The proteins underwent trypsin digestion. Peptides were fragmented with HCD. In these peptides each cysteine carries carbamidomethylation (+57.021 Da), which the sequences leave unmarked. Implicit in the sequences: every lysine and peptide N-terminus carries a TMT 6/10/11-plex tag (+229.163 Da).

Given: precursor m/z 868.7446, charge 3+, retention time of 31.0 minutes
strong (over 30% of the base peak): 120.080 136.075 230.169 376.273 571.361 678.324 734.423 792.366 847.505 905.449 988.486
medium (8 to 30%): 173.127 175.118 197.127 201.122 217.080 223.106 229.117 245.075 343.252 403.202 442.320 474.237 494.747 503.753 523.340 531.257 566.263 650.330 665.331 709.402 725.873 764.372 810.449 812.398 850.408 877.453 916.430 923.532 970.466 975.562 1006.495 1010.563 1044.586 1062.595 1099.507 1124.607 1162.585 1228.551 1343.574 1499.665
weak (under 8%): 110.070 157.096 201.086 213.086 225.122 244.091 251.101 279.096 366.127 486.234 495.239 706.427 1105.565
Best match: DEGFNITVGVDEETGFVYGGNR
Reliability: very high, 99%
Lower-ranked matches: nothing close
Chemical formula: C111[13C]4H171N28[15N]O40
Calculated mass: 2603.2343 Da
Precursor mass error: -8.6 ppm
Matched intensity: 58%
Cleavages seen: 17 of 21
Measured neutral mass: 2603.212 Da
Fragment annotation: F immonium (120.080) | Y immonium (136.075) | int VG (157.096) | int TV-CO (173.127) | y1 (175.118) | int TV (201.122) | int DE-CO (217.080) | intact tag (230.169) | int DE (245.075) | y4 (403.202) | b2 (474.237) | b3 (531.257) | y5 (566.263) | a4 (650.330) | y6 (665.331) | b4 (678.324) | a5 (764.372) | b5 (792.366) | y7 (812.398) | a6 (877.453) | b6 (905.449) | y9 (970.466) | b7-H2O (988.486) | b7 (1006.495) | y10 (1099.507) | b8 (1105.565) | b9 (1162.585) | y11 (1228.551) | y12 (1343.574) | y14 (1499.665)